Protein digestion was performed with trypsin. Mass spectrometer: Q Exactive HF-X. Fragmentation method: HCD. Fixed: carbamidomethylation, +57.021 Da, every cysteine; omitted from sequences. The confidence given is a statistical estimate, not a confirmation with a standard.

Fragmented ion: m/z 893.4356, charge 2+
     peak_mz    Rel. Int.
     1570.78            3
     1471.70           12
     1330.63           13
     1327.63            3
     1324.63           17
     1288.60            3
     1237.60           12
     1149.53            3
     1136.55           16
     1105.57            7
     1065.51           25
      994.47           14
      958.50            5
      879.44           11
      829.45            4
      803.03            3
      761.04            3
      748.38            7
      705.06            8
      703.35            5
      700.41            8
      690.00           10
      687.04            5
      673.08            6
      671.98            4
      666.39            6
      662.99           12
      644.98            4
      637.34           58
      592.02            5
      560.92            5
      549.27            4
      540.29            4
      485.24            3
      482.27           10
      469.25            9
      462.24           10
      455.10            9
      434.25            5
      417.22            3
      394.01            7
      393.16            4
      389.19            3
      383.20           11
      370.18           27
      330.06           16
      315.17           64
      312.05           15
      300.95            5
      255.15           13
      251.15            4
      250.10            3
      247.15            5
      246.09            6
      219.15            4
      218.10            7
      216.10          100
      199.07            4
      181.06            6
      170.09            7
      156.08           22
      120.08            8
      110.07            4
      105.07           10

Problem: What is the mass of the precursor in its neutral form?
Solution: That works out to 1784.857 Da: (m/z − 1.00728) × 2.

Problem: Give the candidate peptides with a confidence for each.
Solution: SQVFSTAADNQPAVDVH [0.99]

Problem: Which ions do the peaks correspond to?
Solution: y(1) 156.08 | y(2) 255.15 | y(3) 370.18 | y(4) 469.25 | y(5) 540.29 | y(6) 637.34 | y(8) 879.44 | y(9) 994.47 | y(10) 1065.51 | y(11) 1136.55 | y(12) 1237.60 | y(13) 1324.63 | y(14) 1471.70 | y(15) 1570.78 | b(2) 216.10 | b(3) 315.17 | b(4) 462.24 | b(5) 549.27 | b(11) 1149.53 | y(7)-NH3 748.38 | b(2)-NH3 199.07 | b(7)-H2O 703.35 | a(4) 434.25 | VF-CO internal 219.15 | VF internal 247.15 | PAVD internal 383.20 | PAVDV internal 482.27 | H immonium 110.07 | F immonium 120.08

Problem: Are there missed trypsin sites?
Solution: Missed cleavages: none.

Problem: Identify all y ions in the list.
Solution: y1, y2, y3, y4, y5, y6, y8, y9, y10, y11, y12, y13, y14 and y15.